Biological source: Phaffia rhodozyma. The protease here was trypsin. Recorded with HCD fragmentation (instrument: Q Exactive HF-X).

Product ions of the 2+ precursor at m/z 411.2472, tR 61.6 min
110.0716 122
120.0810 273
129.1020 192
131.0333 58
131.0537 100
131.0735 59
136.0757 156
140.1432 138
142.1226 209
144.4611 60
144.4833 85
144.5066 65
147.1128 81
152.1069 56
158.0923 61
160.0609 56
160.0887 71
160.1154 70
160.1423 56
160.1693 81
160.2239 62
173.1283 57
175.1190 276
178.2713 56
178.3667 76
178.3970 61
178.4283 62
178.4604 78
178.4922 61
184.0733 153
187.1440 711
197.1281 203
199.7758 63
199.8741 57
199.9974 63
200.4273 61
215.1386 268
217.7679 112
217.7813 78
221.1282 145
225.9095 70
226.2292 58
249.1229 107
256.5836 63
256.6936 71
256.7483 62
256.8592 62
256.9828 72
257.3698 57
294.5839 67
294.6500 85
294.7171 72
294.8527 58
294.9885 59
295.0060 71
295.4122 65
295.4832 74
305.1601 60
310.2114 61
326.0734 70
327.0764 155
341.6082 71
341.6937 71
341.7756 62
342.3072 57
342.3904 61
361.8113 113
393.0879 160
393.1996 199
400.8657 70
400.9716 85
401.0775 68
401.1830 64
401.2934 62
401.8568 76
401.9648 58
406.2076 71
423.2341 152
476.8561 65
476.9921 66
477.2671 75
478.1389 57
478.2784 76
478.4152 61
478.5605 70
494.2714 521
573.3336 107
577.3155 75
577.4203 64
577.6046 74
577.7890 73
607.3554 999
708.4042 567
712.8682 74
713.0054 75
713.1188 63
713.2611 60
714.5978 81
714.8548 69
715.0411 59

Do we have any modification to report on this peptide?
No, there is none to report.

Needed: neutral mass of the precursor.
820.480 Da, from (m/z − 1.00728) × 2.

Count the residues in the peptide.
Its length is 7 residues.

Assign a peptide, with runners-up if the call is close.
{"ITLATFR": "confident, 99%"}

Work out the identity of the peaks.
{"imm F": 120.0810, "y1-NH3": 158.0923, "y1": 175.1190, "a2": 187.1440, "b2-H2O": 197.1281, "b2": 215.1386, "y2-NH3": 305.1601, "b3-H2O": 310.2114, "y3-NH3": 406.2076, "y3": 423.2341, "y4": 494.2714, "y5": 607.3554, "y6": 708.4042}

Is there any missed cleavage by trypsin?
Zero.

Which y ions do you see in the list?
y1, y3, y4, y5 and y6.

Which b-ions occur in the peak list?
b2.